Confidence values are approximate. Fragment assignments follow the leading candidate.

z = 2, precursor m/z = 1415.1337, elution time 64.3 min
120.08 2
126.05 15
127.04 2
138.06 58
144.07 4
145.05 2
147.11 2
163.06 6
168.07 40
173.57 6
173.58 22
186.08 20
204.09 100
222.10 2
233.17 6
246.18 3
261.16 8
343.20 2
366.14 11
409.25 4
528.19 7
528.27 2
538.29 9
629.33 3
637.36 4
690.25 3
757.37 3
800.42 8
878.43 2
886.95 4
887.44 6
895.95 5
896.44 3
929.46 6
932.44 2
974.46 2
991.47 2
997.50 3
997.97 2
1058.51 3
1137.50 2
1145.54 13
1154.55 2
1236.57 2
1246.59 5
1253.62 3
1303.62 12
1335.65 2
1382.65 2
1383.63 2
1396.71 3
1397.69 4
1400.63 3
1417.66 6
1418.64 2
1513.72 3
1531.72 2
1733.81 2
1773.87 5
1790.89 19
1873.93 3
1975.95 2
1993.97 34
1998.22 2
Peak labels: {"147.11": "y1 +K", "246.18": "y2 +V", "409.25": "y3 +Y", "538.29": "y4 +E", "637.36": "y5 +V", "800.42": "y6 +Y", "929.46": "y7 +E", "1058.51": "y8 +E", "1145.54": "y9 +S", "1246.59": "y10 +T", "1303.62": "y11 +G", "1417.66": "y12 +N", "261.16": "b2 +LF", "991.47": "b9", "1154.55": "b10 +Y", "1253.62": "b11 +V", "1382.65": "b12 +E", "1400.63": "y12-NH3", "1513.72": "y13-NH3", "757.37": "y13-NH3 2+", "629.33": "b6-NH3", "974.46": "b9-NH3", "1137.50": "b10-NH3", "1236.57": "b11-NH3", "233.17": "a2", "138.06": "ox HexNAc fragment", "144.07": "ox HexNAc fragment", "168.07": "ox HexNAc-2H2O", "186.08": "ox HexNAc-H2O", "204.09": "ox HexNAc", "366.14": "ox HexHexNAc", "528.19": "ox Hex2HexNAc", "895.95": "Y0 2+", "997.50": "Y1 2+", "1790.89": "Y0", "1993.97": "Y1", "120.08": "immonium F"}
ID: LFLNGTSEEYVEYVK plus an N-glycan near 1038 Da; its composition is open
Confidence: 0.90

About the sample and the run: In terms of species, the sample is from Mus musculus. Lacrimal glands lysed in 8 M urea buffer, sonicated; 200 µg protein digested with trypsin/Lys-C on S-Trap; nanoLC (C18, 120 min gradient) on Orbitrap Fusion, DDA top-20 HCD, label-free quantitation. The sample: material: lacrimal gland; strain: NOR/LtJ (NOD-derived); health: Sjögren's disease model (dry eye); time: 38 weeks of age; extract: urea lysate, S-Trap tryptic digest. Proteolysis: trypsin. The spectra come from Orbitrap Fusion ETD, and fragmentation was by HCD.